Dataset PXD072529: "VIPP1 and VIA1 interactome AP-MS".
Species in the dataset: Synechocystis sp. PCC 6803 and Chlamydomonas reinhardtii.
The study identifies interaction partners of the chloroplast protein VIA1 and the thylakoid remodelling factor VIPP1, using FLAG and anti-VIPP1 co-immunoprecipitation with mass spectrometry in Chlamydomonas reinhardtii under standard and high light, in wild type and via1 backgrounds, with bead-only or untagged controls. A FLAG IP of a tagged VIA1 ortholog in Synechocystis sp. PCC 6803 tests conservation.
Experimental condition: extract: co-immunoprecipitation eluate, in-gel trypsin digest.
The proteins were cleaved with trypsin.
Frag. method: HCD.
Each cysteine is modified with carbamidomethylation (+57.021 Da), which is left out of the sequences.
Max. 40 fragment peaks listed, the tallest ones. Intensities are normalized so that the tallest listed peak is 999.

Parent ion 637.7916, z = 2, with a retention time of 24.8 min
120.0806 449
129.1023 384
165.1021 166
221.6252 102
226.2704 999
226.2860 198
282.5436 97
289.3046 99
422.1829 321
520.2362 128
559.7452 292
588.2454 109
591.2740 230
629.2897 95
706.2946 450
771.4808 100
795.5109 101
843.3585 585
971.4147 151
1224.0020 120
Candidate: GVFQHDAGSGGDK
Conf.: 0.99
Alternative assignments: none close
Modifications: none
Explained intensity: 58%
Bond coverage: 6 of 12
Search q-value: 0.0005
Organism: Chlamydomonas reinhardtii
Precursor neutral mass: 1273.569 Da
Fragment ions: imm F 120.0806, a2 129.1023, y9(2+) 422.1829, y6 520.2362, y11(2+) 559.7452, y7 591.2740, y8 706.2946, y9 843.3585, y10 971.4147